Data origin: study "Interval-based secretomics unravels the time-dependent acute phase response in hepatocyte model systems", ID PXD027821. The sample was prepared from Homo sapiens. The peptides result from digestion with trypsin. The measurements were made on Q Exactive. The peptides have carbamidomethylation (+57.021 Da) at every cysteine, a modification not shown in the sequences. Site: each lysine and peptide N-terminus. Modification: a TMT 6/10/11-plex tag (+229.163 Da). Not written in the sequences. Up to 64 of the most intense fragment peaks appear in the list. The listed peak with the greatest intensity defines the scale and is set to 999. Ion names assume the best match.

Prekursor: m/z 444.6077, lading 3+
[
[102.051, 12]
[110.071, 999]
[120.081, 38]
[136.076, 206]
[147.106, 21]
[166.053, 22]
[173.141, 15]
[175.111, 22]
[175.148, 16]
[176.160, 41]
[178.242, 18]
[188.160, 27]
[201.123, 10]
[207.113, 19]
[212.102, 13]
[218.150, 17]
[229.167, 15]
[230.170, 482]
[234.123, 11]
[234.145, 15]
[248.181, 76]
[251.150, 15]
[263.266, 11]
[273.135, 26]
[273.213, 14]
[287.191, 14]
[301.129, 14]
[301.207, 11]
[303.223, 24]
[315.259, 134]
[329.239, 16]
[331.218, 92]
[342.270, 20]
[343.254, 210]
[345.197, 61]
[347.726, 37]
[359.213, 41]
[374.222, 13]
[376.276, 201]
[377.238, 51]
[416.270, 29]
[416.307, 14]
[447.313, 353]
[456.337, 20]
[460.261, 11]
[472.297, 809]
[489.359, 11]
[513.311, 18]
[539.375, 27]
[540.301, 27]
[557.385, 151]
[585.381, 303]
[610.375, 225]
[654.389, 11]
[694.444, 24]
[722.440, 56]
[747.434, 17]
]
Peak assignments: 376.276 y1, 447.313 y2, 610.375 y3, 747.434 y4, 374.222 y4++, 343.254 b1, 472.297 b2, 585.381 b3, 722.440 b4, 315.259 a1, 557.385 a3, 694.444 a4, 251.150 int(IH), 273.135 int(HY-CO), 301.129 int(HY), 110.071 immonium H, 136.076 immonium Y, 230.170 whole tag
Assignment: IEIHYAK
Est. probability: 99%
Formula: C57[13C]8H104N12[15N]2O15
Calculated monoisotopic mass: 1330.8015 Da
Precursor error: -0.1 ppm
Share of listed intensity explained: 81%
Bond coverage: 6 of 6
Source protein: Condensin complex subunit 2 (NCAPH, Q15003)
Taxon: Homo sapiens
Observed mass: 1330.801 Da